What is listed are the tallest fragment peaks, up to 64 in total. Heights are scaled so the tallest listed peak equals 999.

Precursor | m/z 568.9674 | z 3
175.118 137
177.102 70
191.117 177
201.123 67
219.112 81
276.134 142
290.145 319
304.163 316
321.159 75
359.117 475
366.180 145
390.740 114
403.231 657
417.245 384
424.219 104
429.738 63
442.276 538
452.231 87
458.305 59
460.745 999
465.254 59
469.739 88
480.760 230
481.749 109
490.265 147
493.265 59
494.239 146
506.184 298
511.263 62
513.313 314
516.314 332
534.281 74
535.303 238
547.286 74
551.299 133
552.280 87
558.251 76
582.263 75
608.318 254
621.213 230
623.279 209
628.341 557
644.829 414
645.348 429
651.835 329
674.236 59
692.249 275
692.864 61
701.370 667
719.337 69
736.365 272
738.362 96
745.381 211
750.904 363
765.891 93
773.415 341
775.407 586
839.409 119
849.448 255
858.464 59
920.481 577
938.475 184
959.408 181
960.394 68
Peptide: GFVVSGGTAALDNVIER
Conf.: 99%
Modifications: none; Molecular formula: C74H121N21O25; Theoretical neutral mass: 1703.8842 Da; Backbone bonds with an ion: 12 of 16; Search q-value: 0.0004; Stretches of unproven order: G1-F2, T8-A9, D12-N13, I15-E16
What each peak is:
y1	175.12
a2	177.10
b3	304.16
b4	403.23
y3	417.25
y7²⁺	429.74
y8²⁺	465.25
b5	490.27
y4	516.31
b6	547.29
y10²⁺	551.30
y12²⁺	608.32
y13²⁺	651.84
y14-NH3²⁺	692.86
y14²⁺	701.37
y6	745.38
y15²⁺	750.90
y7	858.46

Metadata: Proteolytic enzyme: trypsin. Instrument = LTQ Orbitrap Velos; fragmentation = CID.